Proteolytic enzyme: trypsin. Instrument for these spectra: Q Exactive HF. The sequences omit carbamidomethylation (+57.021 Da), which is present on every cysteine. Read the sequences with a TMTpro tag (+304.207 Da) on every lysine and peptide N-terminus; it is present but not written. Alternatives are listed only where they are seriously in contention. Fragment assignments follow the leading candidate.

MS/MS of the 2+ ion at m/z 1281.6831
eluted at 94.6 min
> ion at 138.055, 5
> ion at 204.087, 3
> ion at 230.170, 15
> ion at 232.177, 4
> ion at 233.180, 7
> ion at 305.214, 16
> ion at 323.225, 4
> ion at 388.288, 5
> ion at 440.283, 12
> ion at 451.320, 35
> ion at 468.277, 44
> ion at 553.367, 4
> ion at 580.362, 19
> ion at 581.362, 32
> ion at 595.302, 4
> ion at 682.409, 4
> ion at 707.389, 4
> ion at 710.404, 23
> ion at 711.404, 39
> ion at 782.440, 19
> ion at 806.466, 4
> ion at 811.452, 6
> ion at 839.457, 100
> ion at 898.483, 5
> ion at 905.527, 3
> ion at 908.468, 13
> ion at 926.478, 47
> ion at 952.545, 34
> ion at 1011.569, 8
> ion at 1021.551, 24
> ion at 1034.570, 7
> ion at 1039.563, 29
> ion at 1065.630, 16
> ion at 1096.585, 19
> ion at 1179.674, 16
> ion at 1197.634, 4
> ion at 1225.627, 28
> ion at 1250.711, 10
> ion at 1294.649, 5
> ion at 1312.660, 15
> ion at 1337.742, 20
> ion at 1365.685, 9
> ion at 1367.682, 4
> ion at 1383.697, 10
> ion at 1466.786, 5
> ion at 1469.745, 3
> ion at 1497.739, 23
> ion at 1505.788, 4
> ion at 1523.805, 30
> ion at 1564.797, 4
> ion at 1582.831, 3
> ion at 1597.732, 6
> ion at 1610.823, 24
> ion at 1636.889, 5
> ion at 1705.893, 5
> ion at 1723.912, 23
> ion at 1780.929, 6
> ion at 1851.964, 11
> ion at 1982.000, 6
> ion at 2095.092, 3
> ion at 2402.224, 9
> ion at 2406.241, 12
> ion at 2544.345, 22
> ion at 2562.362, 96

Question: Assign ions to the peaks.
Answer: 451.32: y1 +K | 580.36: y2 +E | 711.40: y3 +M | 782.44: y4 +A | 952.55: y6 +LG | 1065.63: y7 +L | 1179.67: y8 +N | 1250.71: y9 +A | 1337.74: y10 +S | 1466.79: y11 +E | 1523.81: y12 +G | 1636.89: y13 +I | 1982.00: y16 +EES | 2095.09: y17 +I | 468.28: b1 +Y | 581.36: b2 +I | 710.40: b3 +E | 926.48: b5 +ES | 1039.56: b6 +I | 1096.59: b7 +G | 1225.63: b8 +E | 1312.66: b9 +S | 1383.70: b10 +A | 1497.74: b11 +N | 1610.82: b12 +L | 1723.91: b13 +L | 1780.93: b14 +G | 1851.96: b15 +A | 1505.79: y12-H2O | 908.47: b5-H2O | 1021.55: b6-H2O | 1294.65: b9-H2O | 1365.69: b10-H2O | 1705.89: b13-H2O | 440.28: a1 | 553.37: a2 | 682.41: a3 | 898.48: a5 | 1011.57: a6 | 1197.63: a8 | 1469.75: a11 | 1582.83: a12 | 2562.36: prec | 305.21: tag ion

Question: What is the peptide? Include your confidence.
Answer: YIEESIGESANLLGAMEK
Est. probability: 99%
Alternative assignments: none close

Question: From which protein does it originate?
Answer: Vesicular glutamate transporter 2 (Slc17a6, Q9JI12), residues 281 to 298.